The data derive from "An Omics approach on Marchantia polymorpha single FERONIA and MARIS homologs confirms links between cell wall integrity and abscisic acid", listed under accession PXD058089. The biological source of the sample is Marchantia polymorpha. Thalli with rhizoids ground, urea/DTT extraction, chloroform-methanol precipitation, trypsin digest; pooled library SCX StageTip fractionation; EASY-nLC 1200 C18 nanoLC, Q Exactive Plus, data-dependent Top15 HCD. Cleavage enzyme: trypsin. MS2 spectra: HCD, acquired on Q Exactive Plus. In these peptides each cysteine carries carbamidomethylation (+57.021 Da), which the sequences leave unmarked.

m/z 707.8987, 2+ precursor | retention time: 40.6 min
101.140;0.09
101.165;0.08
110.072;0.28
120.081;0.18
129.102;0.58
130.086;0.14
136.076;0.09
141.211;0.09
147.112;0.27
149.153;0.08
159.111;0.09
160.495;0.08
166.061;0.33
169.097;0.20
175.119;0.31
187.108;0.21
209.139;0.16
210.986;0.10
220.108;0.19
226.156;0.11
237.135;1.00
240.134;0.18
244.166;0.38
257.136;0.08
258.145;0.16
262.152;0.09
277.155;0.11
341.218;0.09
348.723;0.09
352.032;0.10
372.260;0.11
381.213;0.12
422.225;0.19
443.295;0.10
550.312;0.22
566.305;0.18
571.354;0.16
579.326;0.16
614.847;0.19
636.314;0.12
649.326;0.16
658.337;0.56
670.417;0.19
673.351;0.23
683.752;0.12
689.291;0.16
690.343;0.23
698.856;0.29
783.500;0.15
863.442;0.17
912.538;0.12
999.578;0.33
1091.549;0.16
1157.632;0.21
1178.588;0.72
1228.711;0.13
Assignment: VSASASELVQAKPK
Assignment confidence: 0.99
Could also be: none in contention
Elemental formula: C61H107N17O21 | Calculated mass: 1413.7827 Da | Precursor mass error: +0.1 ppm | Intensity explained: 37% | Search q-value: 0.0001 | Measured neutral mass: 1413.783 Da | Residues whose order the peaks leave open: V1-S2, S4-A5
Peak identities:
129.102: y1-H2O
130.086: y1-NH3
147.112: y1
159.111: a2
169.097: b2-H2O
187.108: b2
226.156: y2-H2O
240.134: b3-H2O
244.166: y2
258.145: b3
341.218: int(LVQ)
372.260: y3
443.295: y4
571.354: y5
579.326: y11^2
614.847: y12^2
670.417: y6
783.500: y7
912.538: y8
999.578: y9
1157.632: y11
1228.711: y12
Likely co-fragmented peptide: VHSDINIVDTSSK (2+, m/z 707.86): b2 237.135, y4 422.225, y6 636.314, y8 863.442, y10 1091.549, y11 1178.588